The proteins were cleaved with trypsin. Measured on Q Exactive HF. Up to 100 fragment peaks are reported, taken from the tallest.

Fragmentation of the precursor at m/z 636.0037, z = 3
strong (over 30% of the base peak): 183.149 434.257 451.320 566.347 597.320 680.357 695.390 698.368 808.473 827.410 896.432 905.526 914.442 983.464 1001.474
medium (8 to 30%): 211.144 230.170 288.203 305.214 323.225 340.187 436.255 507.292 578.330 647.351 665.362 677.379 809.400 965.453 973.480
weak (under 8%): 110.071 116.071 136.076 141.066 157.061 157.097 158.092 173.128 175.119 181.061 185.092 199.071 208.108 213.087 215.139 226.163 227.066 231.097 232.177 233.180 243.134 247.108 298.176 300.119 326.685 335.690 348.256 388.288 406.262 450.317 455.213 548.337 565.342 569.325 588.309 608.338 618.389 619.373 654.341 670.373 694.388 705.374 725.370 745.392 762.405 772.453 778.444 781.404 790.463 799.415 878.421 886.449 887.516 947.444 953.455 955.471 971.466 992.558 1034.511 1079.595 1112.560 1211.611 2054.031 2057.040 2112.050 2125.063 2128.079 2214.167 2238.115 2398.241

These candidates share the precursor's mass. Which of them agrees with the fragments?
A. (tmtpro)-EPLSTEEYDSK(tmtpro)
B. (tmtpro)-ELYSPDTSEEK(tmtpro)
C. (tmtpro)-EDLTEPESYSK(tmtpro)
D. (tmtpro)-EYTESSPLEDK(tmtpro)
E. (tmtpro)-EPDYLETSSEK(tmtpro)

D, (tmtpro)-EYTESSPLEDK(tmtpro). In terms of matched b and y ions, the counts are 3 for A, 3 for B, 3 for C, 15 for D and 4 for E.

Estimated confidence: 0.99
Fragment assignments: imm(Y) at 136.08 | int. SP-CO at 157.10 | int. PL-CO at 183.15 | int. SP at 185.09 | int. PL at 211.14 | int. TE-H2O at 213.09 | int. LE-CO at 215.14 | y1++ at 226.16 | int. TE at 231.10 | int. LE at 243.13 | int. SPL at 298.18 | tag ion at 305.21 | int. PLE at 340.19 | a1 at 406.26 | b1 at 434.26 | y1 at 451.32 | int. PLED at 455.21 | y2-H2O at 548.34 | y2 at 566.35 | a2 at 569.33 | b2 at 597.32 | a3 at 670.37 | y3-H2O at 677.38 | b3-H2O at 680.36 | y3 at 695.39 | b3 at 698.37 | y4-H2O at 790.46 | a4 at 799.42 | y4 at 808.47 | b4-H2O at 809.40 | b4 at 827.41 | a5 at 886.45 | y5-H2O at 887.52 | b5-H2O at 896.43 | y5 at 905.53 | b5 at 914.44 | a6 at 973.48 | b6-H2O at 983.46 | y6 at 992.56 | b6 at 1001.47 | y7 at 1079.60 | b8 at 1211.61